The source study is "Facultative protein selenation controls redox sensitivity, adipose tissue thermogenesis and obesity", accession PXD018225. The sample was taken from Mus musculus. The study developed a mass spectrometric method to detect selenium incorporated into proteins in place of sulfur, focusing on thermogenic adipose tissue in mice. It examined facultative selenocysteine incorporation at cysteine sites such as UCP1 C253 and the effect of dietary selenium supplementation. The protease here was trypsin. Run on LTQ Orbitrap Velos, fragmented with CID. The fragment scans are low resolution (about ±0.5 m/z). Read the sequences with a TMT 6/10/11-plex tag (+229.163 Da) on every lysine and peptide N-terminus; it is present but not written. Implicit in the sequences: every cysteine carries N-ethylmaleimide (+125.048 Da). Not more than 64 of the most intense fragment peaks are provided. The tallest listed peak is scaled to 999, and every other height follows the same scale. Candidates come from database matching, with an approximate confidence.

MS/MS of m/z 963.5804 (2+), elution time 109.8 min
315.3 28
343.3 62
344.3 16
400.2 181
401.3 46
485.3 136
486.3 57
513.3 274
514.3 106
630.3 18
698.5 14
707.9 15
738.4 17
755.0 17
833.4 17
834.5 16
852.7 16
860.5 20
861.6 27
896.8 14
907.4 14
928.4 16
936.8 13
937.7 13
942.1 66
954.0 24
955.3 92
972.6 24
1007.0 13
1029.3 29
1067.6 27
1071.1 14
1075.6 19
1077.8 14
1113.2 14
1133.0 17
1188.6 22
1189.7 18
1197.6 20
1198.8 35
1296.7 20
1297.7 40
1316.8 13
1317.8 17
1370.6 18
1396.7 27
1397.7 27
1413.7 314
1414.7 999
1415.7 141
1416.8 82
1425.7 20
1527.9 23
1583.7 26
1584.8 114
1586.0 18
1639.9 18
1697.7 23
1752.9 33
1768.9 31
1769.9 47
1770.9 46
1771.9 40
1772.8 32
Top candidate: LGIPQNTLMVQTLLR - 99%
Elemental formula: C83[13C]4H153N22[15N]O23S; Monoisotopic mass: 1925.1335 Da; Mass error: +6.6 ppm; Bond coverage: 8 of 14; Observed mass: 1925.146 Da
Peak annotations:
  401.3 y3
  860.5 y7
  1188.6 y10
  1413.7 y12
  1583.7 y14
  343.3 b1
  400.2 b2
  513.3 b3
  1197.6 b9
  1296.7 b10
  315.3 a1
  485.3 a3
  955.3 prec-NH3(2+)
  514.3 b3 13C
  1189.7 y10 13C